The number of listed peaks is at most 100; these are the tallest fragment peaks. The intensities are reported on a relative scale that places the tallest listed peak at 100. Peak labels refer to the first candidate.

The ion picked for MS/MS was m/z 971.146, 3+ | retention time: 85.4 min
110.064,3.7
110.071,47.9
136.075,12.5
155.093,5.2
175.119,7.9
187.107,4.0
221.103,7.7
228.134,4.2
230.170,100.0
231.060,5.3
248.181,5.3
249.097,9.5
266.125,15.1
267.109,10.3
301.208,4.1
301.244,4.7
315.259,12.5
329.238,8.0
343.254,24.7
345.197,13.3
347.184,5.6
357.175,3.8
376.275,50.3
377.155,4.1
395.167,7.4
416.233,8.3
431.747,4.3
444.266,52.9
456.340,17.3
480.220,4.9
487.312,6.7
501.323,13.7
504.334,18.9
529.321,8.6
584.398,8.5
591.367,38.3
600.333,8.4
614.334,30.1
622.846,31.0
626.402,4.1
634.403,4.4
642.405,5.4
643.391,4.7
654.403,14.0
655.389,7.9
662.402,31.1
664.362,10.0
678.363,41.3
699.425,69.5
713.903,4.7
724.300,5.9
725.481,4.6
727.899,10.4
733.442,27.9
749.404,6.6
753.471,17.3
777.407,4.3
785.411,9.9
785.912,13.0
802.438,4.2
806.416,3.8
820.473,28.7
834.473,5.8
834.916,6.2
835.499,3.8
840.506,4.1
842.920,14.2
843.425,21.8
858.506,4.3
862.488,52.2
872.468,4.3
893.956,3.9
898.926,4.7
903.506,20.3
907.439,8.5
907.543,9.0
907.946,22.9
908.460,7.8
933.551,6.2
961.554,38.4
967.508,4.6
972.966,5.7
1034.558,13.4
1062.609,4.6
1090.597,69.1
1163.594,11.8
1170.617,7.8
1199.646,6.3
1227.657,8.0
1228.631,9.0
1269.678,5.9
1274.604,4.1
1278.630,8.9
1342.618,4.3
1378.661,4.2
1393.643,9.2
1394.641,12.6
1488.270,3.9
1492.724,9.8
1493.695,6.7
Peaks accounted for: y1 +K[TMT6plex] (376.28) | y2 +Q (504.33) | y3 +S (591.37) | y4 +A (662.40) | y5 +A (733.44) | y6 +S (820.47) | y7 +M[Oxidation] (967.51) | y10 +DEM (1342.62) | b1 +[TMT6plex]-I (343.25) | b2 +L (456.34) | b3 +Q (584.40) | b4 +D (699.43) | b5 +Y (862.49) | b6 +V (961.55) | b7 +E (1090.60) | b8 +H (1227.66) | b8++ (614.33) | b9++ +Q (678.36) | b10++ +V (727.90) | b11++ +D (785.41) | b12++ +D (842.92) | b13++ +E (907.44) | b14++ +M (972.97) | y2-NH3 (487.31) | y7-CH4SO (903.51) | y8-CH4SO (1034.56) | y9-CH4SO (1163.59) | y11-CH4SO (1393.64) | y12-CH4SO (1492.72) | b13-NH3++ (898.93) | a1 (315.26) | a7 (1062.61) | int QV (228.13) | int DD (231.06) | int EH-H2O (249.10) | int HQ (266.13) | int EH (267.11) | int LQD (357.18) | int EHQ-H2O (377.16) | int EHQ (395.17) | int HQVD (480.22) | imm. H (110.07) | imm. Y (136.08) | tag ion (230.17) | b11++ isotope (785.91) | b12++ isotope (843.43) | y11-CH4SO isotope (1394.64)
Rank 1: [TMT6plex]-ILQDYVEHQVDDEMM[Oxidation]SAASQK[TMT6plex] (firm, 98%)
Modifications: a TMT 6/10/11-plex tag on the N-terminus, oxidation on M15 and a TMT 6/10/11-plex tag on K21
Molecular formula: C118[13C]8H201N29[15N]2O43S2
Calculated mass: 2910.4145 Da
Intensity explained: 69%
Backbone bonds with an ion: 20 of 20
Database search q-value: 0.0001
Protein: Asparagine synthetase [glutamine-hydrolyzing] (Asns, Q61024)
Location: 484-504
Protein's organism: Mus musculus
Order not shown by the fragments: none

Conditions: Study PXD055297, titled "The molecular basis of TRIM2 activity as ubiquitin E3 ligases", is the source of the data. The study covers Homo sapiens and Mus musculus. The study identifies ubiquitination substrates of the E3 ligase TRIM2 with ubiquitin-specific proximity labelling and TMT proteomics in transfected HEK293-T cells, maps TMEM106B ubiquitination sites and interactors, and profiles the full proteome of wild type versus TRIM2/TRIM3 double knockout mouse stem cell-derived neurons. Sample details: method: TMT isobaric labelling, high pH reversed-phase fractionation, nanoLC-MS/MS DDA; fraction: fraction 11. The proteins were cleaved with trypsin. Frag. method: HCD.